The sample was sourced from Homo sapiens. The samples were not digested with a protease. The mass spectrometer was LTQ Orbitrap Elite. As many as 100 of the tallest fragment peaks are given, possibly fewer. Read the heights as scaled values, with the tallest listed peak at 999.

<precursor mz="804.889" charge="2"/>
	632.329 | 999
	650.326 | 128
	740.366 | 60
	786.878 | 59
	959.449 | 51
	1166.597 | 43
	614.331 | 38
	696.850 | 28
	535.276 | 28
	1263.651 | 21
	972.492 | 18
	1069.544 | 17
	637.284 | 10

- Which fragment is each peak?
  535.276 = y10^2; 614.331 = internal PPPPPQ; 632.329 = y12^2; 637.284 = b6; 650.326 = y6; 696.850 = y13^2; 740.366 = y14^2; 959.449 = b9; 972.492 = y9; 1069.544 = y10; 1166.597 = y11; 1263.651 = y12

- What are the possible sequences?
  1. (ac)-SSEPPPPPQPPTHQA: 0.99

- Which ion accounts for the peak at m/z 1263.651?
  mz=1263.651; ion=y12; description=the last 12 residues (PPPPPQPPTHQA), charge 1+

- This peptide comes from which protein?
  Calcium-regulated heat-stable protein 1 (CARHSP1, Q9Y2V2), residues 2 to 16.